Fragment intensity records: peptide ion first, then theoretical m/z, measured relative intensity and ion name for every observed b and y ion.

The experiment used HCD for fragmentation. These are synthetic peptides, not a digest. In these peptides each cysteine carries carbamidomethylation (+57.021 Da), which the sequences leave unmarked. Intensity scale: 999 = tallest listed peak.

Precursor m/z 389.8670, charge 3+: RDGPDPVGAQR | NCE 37
175.119	182	y1
271.122	3	b5++
272.135	78	b2
303.178	40	y2
314.182	13	y6++
319.648	13	b6++
329.157	318	b3
374.215	48	y3
426.210	51	b4
431.236	816	y4
497.241	9	b10++
530.305	191	y5
541.237	999	b5
627.357	82	y6
638.289	133	b6
742.384	3	y7

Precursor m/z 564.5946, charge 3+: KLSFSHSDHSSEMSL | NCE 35
110.071	625	H immonium
132.102	881	y1
219.134	999	y2
242.186	129	b2
329.218	73	b3
520.251	361	b9++
563.319	47	b5
563.767	219	b10++
607.283	143	b11++
671.805	738	b12++
700.378	66	b6
737.325	101	b13++
902.437	134	b8
1039.496	90	b9

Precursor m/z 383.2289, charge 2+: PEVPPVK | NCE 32
147.113	259	y1
227.103	470	b2
246.181	49	y2
326.171	220	b3
343.234	189	y3
423.224	259	b4
440.287	999	y4
520.277	83	b5
539.355	121	y5
619.345	18	b6
668.398	99	y6

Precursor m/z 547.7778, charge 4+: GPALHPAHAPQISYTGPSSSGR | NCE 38
136.073	999	Y immonium
155.081	725	b2
175.119	448	y1
226.119	646	b3
295.648	374	y6++
319.172	104	y3
324.159	93	y7++
339.203	120	b4
391.209	107	b8++
406.204	447	y4
426.727	115	b9++
476.262	376	b5
493.237	812	y5
539.283	785	b11++
590.289	512	y6
595.825	152	b12++
639.341	232	b13++
647.311	453	y7
748.358	146	y8
781.410	118	b8
852.448	330	b9